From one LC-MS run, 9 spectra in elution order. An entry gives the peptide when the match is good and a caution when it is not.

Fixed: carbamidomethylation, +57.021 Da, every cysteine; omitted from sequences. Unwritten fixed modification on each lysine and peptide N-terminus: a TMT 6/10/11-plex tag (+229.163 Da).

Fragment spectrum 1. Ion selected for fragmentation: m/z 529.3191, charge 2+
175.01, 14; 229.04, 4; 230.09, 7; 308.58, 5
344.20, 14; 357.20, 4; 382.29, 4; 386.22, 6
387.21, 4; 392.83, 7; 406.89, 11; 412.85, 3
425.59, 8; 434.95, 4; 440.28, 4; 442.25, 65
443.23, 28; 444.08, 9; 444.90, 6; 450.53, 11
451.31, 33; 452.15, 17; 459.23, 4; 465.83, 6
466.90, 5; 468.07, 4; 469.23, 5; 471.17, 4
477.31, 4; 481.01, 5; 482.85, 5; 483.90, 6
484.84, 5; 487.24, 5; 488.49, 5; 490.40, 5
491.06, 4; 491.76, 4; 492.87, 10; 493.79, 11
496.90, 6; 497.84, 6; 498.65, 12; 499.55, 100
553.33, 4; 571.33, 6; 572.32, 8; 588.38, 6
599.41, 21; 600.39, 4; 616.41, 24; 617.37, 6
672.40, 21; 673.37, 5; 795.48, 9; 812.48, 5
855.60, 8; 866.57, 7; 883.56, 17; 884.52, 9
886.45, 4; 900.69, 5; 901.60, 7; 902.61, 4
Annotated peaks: {"175.01": "y1", "386.22": "b1", "406.89": "b5 2+", "442.25": "y4", "469.23": "b2-H2O", "553.33": "y5-H2O", "571.33": "y5", "588.38": "a3", "599.41": "b3-NH3", "600.39": "b3-NH3 iso1", "616.41": "b3", "617.37": "b3 iso1", "672.40": "y6", "673.37": "y6 iso1", "795.48": "b5-NH3", "812.48": "b5", "855.60": "a6", "866.57": "b6-NH3", "883.56": "b6", "884.52": "b6 iso1"}
Likeliest peptide: RTEPVAR
Estimated probability: 0.85
Other candidates: other (0.15)
Chemical formula: C42[13C]4H81N14[15N]O13; Backbone bonds with an ion: 5 of 6; From protein: Uncharacterized protein (PCAL00307_LOCUS14643, A0A7S3ZZJ0); Precursor neutral mass: 1056.624 Da; Order not fixed by the main ion series: P4-V5

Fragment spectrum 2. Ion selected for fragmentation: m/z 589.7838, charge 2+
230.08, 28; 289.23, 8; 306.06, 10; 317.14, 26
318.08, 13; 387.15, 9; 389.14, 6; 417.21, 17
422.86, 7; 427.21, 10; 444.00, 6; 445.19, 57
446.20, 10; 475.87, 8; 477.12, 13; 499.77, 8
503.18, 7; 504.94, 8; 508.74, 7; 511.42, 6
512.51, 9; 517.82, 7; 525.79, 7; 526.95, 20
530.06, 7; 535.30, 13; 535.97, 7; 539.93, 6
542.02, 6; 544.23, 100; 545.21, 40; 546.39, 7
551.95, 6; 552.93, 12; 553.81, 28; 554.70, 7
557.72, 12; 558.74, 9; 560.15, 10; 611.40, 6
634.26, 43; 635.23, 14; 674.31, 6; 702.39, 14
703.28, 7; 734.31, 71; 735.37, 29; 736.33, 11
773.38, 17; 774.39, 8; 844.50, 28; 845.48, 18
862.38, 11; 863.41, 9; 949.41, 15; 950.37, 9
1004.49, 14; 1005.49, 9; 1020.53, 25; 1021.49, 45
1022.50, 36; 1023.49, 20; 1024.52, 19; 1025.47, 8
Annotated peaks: {"289.23": "a1", "317.14": "b1 or y2-H2O", "389.14": "y3-NH3", "417.21": "a2", "427.21": "b2-H2O", "445.19": "b2", "446.20": "b2 iso1", "477.12": "y4", "674.31": "a4", "702.39": "b4", "703.28": "b4 iso1", "734.31": "y6", "735.37": "y6 iso1", "773.38": "b5", "774.39": "b5 iso1", "844.50": "b6", "845.48": "b6 iso1", "862.38": "y7", "1004.49": "b7", "1005.49": "b7 iso1"}
Likeliest peptide: SQPCAACR
Estimated probability: 0.95
Chemical formula: C43[13C]4H80N15[15N]O15S2; Backbone bonds with an ion: 6 of 7; From protein: Enhancer of polycomb-like protein (PECAL_3P14540, A0A8J2SPQ6); Precursor neutral mass: 1177.553 Da; Order not fixed by the main ion series: P3-C4

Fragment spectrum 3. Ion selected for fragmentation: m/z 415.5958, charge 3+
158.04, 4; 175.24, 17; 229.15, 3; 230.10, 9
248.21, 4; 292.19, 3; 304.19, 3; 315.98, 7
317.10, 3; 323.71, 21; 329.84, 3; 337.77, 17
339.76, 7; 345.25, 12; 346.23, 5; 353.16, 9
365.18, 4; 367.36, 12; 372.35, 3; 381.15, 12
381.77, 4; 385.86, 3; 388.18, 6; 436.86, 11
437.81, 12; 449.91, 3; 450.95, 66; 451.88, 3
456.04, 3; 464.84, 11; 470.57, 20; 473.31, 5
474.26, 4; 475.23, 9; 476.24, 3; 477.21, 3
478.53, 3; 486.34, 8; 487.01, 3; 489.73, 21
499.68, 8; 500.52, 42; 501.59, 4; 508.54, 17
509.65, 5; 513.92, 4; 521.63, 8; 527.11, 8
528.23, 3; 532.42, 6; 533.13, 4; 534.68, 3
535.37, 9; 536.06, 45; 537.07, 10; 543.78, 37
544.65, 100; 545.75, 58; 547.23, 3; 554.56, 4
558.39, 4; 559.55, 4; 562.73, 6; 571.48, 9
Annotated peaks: {"175.24": "y1", "337.77": "b2 2+", "345.25": "y3", "450.95": "b4 2+", "464.84": "y6 2+", "500.52": "b5 2+", "536.06": "b6 2+", "571.48": "y5"}
Likeliest peptide: SKPEVAR
Estimated probability: 0.85
Other candidates: other (0.15)
Chemical formula: C49[13C]8H99N13[15N]2O15; Backbone bonds with an ion: 5 of 6; From protein: MBD domain-containing protein (PCAL00307_LOCUS19695, A0A7S4ECV6); Precursor neutral mass: 1243.766 Da; Order not fixed by the main ion series: P3-E4

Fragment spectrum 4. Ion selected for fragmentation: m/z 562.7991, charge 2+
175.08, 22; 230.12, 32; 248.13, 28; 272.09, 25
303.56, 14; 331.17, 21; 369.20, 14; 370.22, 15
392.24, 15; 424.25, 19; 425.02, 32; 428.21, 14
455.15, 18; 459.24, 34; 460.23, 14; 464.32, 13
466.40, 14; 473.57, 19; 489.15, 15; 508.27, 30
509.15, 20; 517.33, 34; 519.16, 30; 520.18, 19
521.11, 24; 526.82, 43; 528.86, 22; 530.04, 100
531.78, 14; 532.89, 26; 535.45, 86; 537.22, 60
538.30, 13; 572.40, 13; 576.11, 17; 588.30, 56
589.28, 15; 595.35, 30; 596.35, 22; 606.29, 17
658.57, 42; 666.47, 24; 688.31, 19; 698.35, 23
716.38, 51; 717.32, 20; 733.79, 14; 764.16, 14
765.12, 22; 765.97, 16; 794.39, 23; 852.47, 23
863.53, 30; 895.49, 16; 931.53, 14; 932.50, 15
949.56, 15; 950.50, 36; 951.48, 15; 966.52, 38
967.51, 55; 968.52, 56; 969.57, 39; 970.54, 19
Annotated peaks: {"175.08": "y1", "331.17": "b1", "392.24": "y3-NH3", "459.24": "b2", "460.23": "b2 iso1", "537.22": "y4", "538.30": "y4 iso1", "588.30": "b3", "589.28": "b3 iso1", "666.47": "y5", "698.35": "b4-H2O", "716.38": "b4", "717.32": "b4 iso1", "794.39": "y6", "863.53": "b5", "932.50": "b6-H2O", "950.50": "b6", "951.48": "b6 iso1"}
Likeliest peptide: TQEQFSR
Estimated probability: 0.90
Chemical formula: C45[13C]4H78N13[15N]O16; Backbone bonds with an ion: 6 of 6; From protein: AAA+ ATPase domain-containing protein (PECAL_3P14390, A0A8J2SJ49); Precursor neutral mass: 1123.584 Da; Order not fixed by the main ion series: none

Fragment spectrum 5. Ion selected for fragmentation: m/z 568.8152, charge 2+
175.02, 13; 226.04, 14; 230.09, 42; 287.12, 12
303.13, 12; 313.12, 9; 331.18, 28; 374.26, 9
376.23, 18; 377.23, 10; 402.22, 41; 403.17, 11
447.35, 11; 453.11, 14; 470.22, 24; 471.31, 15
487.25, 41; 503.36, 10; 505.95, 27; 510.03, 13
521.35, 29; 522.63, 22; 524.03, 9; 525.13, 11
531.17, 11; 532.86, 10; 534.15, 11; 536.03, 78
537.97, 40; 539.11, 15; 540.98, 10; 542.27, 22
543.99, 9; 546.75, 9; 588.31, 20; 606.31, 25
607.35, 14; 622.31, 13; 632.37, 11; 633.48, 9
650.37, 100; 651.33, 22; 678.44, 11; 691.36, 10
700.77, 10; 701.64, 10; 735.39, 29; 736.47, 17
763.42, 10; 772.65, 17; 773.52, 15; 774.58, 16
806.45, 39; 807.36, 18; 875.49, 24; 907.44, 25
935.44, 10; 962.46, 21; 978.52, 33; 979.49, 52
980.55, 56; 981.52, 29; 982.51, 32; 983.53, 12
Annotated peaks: {"175.02": "y1", "303.13": "a1", "331.18": "b1", "374.26": "a2", "402.22": "b2", "403.17": "b2 iso1", "470.22": "y4-NH3", "487.25": "y4", "521.35": "a3", "588.31": "y5", "632.37": "b4-H2O", "650.37": "b4", "651.33": "b4 iso1", "735.39": "y6", "736.47": "y6 iso1", "806.45": "y7", "807.36": "y7 iso1", "875.49": "b6", "962.46": "b7"}
Likeliest peptide: TAFTPQSR
Estimated probability: 0.95
Chemical formula: C47[13C]4H82N13[15N]O15; Backbone bonds with an ion: 6 of 7; Precursor neutral mass: 1135.616 Da; Order not fixed by the main ion series: P5-Q6

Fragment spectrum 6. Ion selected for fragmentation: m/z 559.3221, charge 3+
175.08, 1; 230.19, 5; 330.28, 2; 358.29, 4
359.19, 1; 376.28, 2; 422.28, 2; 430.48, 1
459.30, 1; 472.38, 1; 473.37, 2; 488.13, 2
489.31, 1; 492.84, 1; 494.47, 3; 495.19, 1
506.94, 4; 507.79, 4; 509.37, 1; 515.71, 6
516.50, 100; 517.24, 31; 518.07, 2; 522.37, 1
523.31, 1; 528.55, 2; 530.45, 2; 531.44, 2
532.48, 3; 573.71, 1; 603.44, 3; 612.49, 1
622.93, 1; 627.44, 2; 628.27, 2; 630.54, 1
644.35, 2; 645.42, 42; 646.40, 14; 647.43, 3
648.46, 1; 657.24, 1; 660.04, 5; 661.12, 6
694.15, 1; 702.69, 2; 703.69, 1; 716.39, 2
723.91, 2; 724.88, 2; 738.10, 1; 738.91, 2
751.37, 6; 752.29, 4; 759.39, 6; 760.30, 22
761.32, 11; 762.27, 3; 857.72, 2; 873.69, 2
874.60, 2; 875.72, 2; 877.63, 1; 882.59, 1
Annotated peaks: {"358.29": "b1", "359.19": "b1 iso1", "516.50": "y7 2+", "530.45": "b3", "532.48": "y2", "645.42": "b4", "646.40": "b4 iso1", "660.04": "y10 2+", "751.37": "b10 2+"}
Likeliest peptide: QTADGPTIMKR
Estimated probability: 0.95
Chemical formula: C66[13C]8H128N18[15N]2O21S; Backbone bonds with an ion: 5 of 10; From protein: Uncharacterized protein (PECAL_2P01750, A0A8J2WYT4); Precursor neutral mass: 1674.944 Da; Order not fixed by the main ion series: T2-A3, G5-M9

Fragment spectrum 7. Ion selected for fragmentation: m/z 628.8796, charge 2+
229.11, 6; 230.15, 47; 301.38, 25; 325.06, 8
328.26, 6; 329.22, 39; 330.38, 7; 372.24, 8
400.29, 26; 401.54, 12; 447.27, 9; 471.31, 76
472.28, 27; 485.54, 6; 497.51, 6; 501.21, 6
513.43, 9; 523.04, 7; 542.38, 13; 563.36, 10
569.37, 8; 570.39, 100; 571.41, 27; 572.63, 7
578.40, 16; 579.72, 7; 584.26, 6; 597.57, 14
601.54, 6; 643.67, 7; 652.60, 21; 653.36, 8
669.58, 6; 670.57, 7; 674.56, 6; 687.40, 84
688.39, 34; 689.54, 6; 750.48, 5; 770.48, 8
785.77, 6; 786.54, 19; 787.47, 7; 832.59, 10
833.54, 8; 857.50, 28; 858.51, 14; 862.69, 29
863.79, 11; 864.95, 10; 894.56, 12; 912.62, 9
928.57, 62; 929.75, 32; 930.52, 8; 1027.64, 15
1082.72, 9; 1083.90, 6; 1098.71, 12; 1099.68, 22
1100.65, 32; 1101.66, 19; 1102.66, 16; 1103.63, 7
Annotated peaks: {"229.11": "y2-NH3", "301.38": "a1", "328.26": "y3-NH3", "329.22": "b1", "372.24": "a2", "400.29": "b2", "471.31": "b3", "542.38": "a4", "570.39": "b4", "571.41": "b4 iso1", "687.40": "y7", "688.39": "y7 iso1", "750.48": "b6-H2O", "786.54": "y8", "787.47": "y8 iso1", "857.50": "y9", "858.51": "y9 iso1", "894.56": "b8-H2O", "912.62": "b8", "928.57": "y10", "929.75": "y10 iso1", "1082.72": "b10", "1083.90": "b10 iso1"}
Likeliest peptide: VAAVPTGSVAR
Estimated probability: 0.95
Chemical formula: C52[13C]4H98N15[15N]O16; Backbone bonds with an ion: 6 of 10; Precursor neutral mass: 1255.745 Da; Order not fixed by the main ion series: P5-S8, V9-A10

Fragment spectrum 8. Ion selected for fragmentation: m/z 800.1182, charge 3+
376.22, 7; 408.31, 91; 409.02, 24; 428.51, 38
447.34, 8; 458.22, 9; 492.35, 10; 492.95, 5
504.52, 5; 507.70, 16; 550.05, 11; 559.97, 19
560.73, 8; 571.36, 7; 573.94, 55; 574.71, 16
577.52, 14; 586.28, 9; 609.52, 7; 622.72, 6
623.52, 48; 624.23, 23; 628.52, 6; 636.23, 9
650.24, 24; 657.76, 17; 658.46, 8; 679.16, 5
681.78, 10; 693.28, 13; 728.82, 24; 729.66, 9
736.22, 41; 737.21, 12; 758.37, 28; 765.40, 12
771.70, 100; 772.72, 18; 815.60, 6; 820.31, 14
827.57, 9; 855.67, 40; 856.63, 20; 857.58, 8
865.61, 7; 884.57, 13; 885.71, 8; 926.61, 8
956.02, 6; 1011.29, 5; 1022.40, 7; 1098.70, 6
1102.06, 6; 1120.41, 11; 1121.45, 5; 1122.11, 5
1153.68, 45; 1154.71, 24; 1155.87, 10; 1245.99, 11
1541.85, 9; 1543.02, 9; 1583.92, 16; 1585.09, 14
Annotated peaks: {"408.31": "b3 2+", "492.35": "b5 2+", "571.36": "y6", "573.94": "b6 2+", "577.52": "y12 2+", "623.52": "b7 2+", "758.37": "b10 2+", "771.70": "y8", "772.72": "y8 iso1", "815.60": "b3", "884.57": "y9", "885.71": "y9 iso1", "1153.68": "y12", "1154.71": "y12 iso1", "1245.99": "b7", "1583.92": "y16", "1585.09": "y16 iso1"}
Likeliest peptide: LKDPAYVPGDLSLGQGPGR
Estimated probability: 0.75
Other candidates: other (0.25)
Precursor neutral mass: 2397.333 Da

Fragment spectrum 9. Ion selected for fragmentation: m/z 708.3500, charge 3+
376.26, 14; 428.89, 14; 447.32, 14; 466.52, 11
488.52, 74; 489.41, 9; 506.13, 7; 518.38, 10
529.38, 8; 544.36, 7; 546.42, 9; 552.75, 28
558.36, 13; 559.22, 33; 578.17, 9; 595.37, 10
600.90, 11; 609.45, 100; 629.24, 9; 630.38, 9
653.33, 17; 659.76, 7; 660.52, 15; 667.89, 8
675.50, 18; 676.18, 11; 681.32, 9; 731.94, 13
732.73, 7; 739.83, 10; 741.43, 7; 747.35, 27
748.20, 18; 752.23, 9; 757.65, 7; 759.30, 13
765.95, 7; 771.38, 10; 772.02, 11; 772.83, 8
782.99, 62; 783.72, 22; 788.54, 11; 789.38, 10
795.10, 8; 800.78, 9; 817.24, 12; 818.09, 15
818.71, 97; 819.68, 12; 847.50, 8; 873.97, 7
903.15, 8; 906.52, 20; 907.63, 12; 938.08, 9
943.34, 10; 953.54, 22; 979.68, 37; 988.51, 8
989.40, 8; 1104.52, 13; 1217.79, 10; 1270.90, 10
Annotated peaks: {"559.22": "y6", "609.45": "b8 2+", "747.35": "b10 2+", "759.30": "y8", "782.99": "b11 2+", "818.71": "b12 2+", "847.50": "b5", "906.52": "y9", "907.63": "y9 iso1", "979.68": "b16-H2O 2+", "988.51": "b16 2+", "1104.52": "b7"}
Likeliest peptide: LYDPEEQIFEAAPATAE
Estimated probability: 0.90
Chemical formula: C93[13C]4H144N19[15N]O33; Backbone bonds with an ion: 8 of 16; From protein: CSN8/PSMD8/EIF3K domain-containing protein (PCAL00307_LOCUS7020, A0A7S3ZRY4); Precursor neutral mass: 2122.028 Da; Order not fixed by the main ion series: L1-E5, E6-Q7, P13-A16

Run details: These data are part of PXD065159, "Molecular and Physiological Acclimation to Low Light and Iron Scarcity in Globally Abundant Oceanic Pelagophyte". Species: Pelagomonas calceolata. Cell pellets lysed, proteins reduced, alkylated, trypsin digested, C18 desalted, TMT10plex labelled with pooled reference channels, five sets fractionated by high-pH C18 and analysed on an LTQ Orbitrap Velos. Experimental condition: strain: CCMP1756; material: cells; medium: Aquil synthetic seawater; mixed conditions: iron replete, deplete and resupply at high and low light, day and night, plus pooled reference; fraction: 10. Protein cleavage by trypsin. Mass spectrometer LTQ Orbitrap Velos, fragmentation CID. The fragment scans are low resolution (about ±0.5 m/z).